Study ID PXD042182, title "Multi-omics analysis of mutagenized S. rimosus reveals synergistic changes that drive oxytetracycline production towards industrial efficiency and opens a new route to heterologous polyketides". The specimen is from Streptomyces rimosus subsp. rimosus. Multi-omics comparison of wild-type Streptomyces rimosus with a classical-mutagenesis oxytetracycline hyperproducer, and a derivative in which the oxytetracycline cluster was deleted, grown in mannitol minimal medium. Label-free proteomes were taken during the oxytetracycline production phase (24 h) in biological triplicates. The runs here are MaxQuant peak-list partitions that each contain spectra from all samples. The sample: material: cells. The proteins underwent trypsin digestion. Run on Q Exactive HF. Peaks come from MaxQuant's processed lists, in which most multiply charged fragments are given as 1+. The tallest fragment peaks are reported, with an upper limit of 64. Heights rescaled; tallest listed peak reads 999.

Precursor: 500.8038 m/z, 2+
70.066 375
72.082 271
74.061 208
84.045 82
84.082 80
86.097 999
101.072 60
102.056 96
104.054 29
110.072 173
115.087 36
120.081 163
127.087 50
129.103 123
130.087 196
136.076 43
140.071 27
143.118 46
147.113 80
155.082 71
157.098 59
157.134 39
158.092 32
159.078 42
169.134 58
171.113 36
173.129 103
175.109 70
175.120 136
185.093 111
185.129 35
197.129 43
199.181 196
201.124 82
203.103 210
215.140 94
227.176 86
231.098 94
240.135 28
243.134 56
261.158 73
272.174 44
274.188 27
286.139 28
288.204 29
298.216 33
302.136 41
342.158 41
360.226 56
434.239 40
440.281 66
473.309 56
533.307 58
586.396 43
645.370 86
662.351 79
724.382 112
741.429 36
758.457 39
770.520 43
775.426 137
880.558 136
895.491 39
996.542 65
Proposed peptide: TEAILLVGGK
Confidence: 99%
Modifications: none
Chemical formula: C45H81N11O14
Calculated monoisotopic mass: 999.5964 Da
Error: -3.4 ppm
Matched intensity: 45%
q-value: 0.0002
Protein: D-glycero-alpha-D-manno-heptose 1-phosphate guanylyltransferase (hddC1, A0ABY3Z569)
Measured neutral mass: 999.593 Da
Labelled peaks: imm(V) 72.082 | a1 74.061 | imm(E-H2O) 84.045 | imm(K-NH3) 84.082 | imm(L/I) 86.097 | imm(E) 102.056 | y1-H2O 129.103 | y1-NH3 130.087 | y1 147.113 | a2 203.103 | b2 231.098 | y3 261.158 | internal AIL 298.216 | b3 302.136 | y4 360.226 | y5 473.309 | y6 586.396 | y8 770.520